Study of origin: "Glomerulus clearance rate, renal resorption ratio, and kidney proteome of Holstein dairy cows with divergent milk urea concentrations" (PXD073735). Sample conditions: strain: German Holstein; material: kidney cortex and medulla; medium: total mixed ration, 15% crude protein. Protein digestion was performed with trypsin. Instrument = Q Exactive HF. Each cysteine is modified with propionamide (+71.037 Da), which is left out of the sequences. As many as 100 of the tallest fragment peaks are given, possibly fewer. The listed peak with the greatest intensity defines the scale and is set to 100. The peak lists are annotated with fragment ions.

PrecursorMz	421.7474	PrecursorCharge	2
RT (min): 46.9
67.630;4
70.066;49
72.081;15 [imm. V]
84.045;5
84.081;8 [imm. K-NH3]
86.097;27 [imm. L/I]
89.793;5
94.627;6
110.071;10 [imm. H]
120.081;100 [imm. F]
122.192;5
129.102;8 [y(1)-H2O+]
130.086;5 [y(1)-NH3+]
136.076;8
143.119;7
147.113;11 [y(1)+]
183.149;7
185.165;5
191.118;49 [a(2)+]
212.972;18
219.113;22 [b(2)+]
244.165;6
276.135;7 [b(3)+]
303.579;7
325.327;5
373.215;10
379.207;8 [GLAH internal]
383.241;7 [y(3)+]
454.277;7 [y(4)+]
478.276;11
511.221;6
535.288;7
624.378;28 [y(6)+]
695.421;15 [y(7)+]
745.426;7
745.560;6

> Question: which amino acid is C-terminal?
K, that is, lysine.

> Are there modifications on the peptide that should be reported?
No, none to report.

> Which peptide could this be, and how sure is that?
FAGLAHVK
Confidence in the match: 99%
Other contenders: none in contention